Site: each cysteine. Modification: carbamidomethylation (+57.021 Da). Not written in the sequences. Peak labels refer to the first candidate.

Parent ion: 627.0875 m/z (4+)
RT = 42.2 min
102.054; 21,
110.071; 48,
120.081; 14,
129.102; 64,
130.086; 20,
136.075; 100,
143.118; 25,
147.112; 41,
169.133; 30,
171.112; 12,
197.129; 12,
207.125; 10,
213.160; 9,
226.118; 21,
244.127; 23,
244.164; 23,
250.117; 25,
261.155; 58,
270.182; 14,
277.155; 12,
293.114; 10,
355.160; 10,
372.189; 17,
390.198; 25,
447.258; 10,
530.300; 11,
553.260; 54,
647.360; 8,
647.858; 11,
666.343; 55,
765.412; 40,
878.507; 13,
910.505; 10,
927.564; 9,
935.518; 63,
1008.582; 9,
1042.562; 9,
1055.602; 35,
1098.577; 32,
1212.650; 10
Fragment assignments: {"imm. E": 102.05, "imm. H": 110.07, "imm. F": 120.08, "y1-H2O": 129.10, "y1-NH3": 130.09, "imm. Y": 136.08, "int. GL-CO": 143.12, "y1": 147.11, "int. VP-CO": 169.13, "int. GL": 171.11, "int. VP": 197.13, "int. LV": 213.16, "y2-NH3": 244.13, "y2": 261.16, "int. GLV": 270.18, "int. LY": 277.16, "int. YE": 293.11, "y3-H2O": 372.19, "y3": 390.20, "int. FSLV": 447.26, "b8++": 530.30, "y4": 553.26, "y5": 666.34, "y6": 765.41, "y7": 878.51, "y8": 935.52, "b8-NH3": 1042.56, "y9": 1098.58}
Rank 1: WRNRFSLVPHNYGLVLYENK
Match probability: 99%
Molecular formula: C117H173N33O29
Share of listed intensity explained: 82%
Bond coverage: 10 of 19
Organism: Homo sapiens
Measured neutral mass: 2504.321 Da
Stretches of unproven order: W1-V8, P9-N11

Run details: This sample is of Homo sapiens origin. The enzyme used for digestion was trypsin. Frag. method: HCD.